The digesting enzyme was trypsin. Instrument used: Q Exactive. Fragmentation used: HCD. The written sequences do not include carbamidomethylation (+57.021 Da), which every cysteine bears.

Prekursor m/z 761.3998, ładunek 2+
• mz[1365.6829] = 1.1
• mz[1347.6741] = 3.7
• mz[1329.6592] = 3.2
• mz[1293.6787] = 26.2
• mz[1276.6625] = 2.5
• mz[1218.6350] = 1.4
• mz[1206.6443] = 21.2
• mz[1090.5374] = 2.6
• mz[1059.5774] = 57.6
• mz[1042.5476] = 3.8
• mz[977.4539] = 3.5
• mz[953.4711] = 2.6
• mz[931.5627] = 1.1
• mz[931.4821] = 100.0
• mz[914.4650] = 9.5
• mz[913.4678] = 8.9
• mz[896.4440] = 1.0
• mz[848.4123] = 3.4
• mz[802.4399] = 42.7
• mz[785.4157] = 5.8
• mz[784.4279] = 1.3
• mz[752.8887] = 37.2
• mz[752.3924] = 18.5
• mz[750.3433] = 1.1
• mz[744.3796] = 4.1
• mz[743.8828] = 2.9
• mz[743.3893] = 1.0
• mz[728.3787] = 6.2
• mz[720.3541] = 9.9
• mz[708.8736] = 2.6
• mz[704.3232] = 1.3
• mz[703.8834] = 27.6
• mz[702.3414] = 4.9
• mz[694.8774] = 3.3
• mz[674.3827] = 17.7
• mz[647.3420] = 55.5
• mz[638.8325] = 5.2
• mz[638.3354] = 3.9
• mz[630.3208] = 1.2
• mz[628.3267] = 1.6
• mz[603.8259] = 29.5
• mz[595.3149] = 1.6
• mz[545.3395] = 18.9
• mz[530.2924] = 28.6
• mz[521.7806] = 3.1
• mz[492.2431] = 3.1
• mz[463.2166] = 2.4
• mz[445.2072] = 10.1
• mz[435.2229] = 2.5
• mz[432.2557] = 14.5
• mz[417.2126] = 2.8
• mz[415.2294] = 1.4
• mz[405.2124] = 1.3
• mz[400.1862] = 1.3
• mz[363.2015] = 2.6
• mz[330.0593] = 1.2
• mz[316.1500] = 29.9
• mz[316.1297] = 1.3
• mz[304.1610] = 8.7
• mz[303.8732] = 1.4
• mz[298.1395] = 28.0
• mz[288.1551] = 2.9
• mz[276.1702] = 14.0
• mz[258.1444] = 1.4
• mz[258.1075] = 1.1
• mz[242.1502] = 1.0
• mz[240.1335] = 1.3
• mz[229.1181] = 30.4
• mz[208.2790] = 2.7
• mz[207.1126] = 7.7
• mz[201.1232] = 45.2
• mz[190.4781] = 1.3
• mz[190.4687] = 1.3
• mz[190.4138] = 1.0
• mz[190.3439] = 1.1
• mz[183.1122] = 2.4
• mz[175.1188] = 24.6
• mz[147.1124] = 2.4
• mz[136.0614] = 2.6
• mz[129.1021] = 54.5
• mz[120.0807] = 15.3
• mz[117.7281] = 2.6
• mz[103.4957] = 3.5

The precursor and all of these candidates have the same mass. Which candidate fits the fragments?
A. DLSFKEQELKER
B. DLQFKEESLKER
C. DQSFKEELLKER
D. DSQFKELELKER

Pick A, DLSFKEQELKER.

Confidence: 99%
Explained peaks: {"120.0807": "imm(F)", "175.1188": "y1", "201.1232": "a2", "229.1181": "b2", "240.1335": "int(KE-H2O)", "258.1075": "int(EQ)", "258.1444": "int(KE)", "276.1702": "int(FK)", "288.1551": "a3", "298.1395": "b3-H2O", "304.1610": "y2", "316.1500": "b3", "363.2015": "int(SFK)", "405.2124": "int(FKE)", "415.2294": "y3-NH3", "432.2557": "y3", "435.2229": "a4", "445.2072": "b4-H2O", "463.2166": "b4", "492.2431": "int(SFKE)", "521.7806": "y8-NH3²⁺", "530.2924": "y8²⁺", "545.3395": "y4", "595.3149": "y9-NH3²⁺", "603.8259": "y9²⁺", "638.3354": "y10-H2O²⁺", "638.8325": "y10-NH3²⁺", "647.3420": "y10²⁺", "674.3827": "y5", "694.8774": "y11-H2O²⁺", "702.3414": "b6-H2O", "703.8834": "y11²⁺", "720.3541": "b6", "752.3924": "precursor-H2O²⁺", "752.8887": "precursor-NH3²⁺", "784.4279": "y6-H2O", "785.4157": "y6-NH3", "802.4399": "y6", "848.4123": "b7", "913.4678": "y7-H2O", "914.4650": "y7-H2O M+1", "931.4821": "y7", "977.4539": "b8", "1042.5476": "y8-NH3", "1059.5774": "y8", "1090.5374": "b9", "1206.6443": "y9", "1218.6350": "b10", "1293.6787": "y10", "1329.6592": "b11-H2O", "1347.6741": "b11"}